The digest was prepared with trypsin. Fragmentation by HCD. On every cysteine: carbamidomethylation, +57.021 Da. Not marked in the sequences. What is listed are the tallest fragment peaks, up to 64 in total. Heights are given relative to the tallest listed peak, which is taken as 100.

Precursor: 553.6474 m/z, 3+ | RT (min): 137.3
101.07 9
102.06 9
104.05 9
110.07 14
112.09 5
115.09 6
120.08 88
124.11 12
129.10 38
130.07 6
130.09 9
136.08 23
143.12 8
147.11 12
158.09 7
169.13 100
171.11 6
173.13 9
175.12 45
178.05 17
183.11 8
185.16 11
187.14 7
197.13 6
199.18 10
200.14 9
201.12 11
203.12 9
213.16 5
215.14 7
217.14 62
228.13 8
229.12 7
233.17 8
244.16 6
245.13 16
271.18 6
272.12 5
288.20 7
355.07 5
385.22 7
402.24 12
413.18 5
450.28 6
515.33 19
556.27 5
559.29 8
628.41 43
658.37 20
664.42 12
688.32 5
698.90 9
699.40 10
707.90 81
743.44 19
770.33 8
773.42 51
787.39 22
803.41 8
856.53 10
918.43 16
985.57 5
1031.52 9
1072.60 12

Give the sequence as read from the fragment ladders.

Neutral precursor mass: 1657.920 Da, from m/z 553.6474 at charge 3+.

Beginning at water plus a proton (19.018), read the y ions from the C-terminus:
y1 175.12: +156.10 = R
y2 288.20: +113.08 = L/I
y3 402.24: +114.04 = N
y4 515.33: +113.09 = L/I
y5 628.41: +113.08 = L/I
y6 743.44: +115.03 = D
y7 856.53: +113.09 = L/I
y8 985.57: +129.04 = E
y9 1072.60: +87.03 = S
Delta (MH+ - last y): 586.33 = a stretch of undetermined residues

Stepping through the b ions from the N-terminus, beginning from a proton (1.007):
b2 245.13: +244.12 = a gap that could be F + P, or L/I + M
b(n) 803.41: +558.28 = a stretch of undetermined residues
b(n) 1031.52: +228.11 = a gap that could be D + L/I, or E + V, or M + P

Given the precursor mass, the b ion at 245.13 and the y ion at 1072.60 break bonds that are 342.20 apart: a stretch of undetermined residues

Together the steps give <244.12><342.20>SELDLLNLR, with each open stretch written as its mass. Any L could be I.

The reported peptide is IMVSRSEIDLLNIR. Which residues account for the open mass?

244.12 Da is IM, whose residues add up to 244.125.
342.20 Da is VSR, whose residues add up to 342.202.
The peptide's calculated mass is 1657.919 Da.

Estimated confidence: 99%
Peak assignments: {"y1": 175.12, "y2": 288.20, "y3": 402.24, "y4": 515.33, "y5": 628.41, "y6": 743.44, "y7": 856.53, "y8": 985.57, "y9": 1072.60, "y11++": 658.37, "y12++": 707.90, "y13++": 773.42, "b2": 245.13, "b7": 803.41, "b9": 1031.52, "y1-NH3": 158.09, "y2-NH3": 271.18, "y3-NH3": 385.22, "y12-H2O++": 698.90, "a2": 217.14, "int(LN-CO)": 200.14, "int(ID-CO)": 201.12, "int(LN)": 228.13, "int(ID)": 229.12, "imm E": 102.06, "imm M": 104.05, "imm R-NH3": 112.09, "y12-H2O++ 13C": 699.40}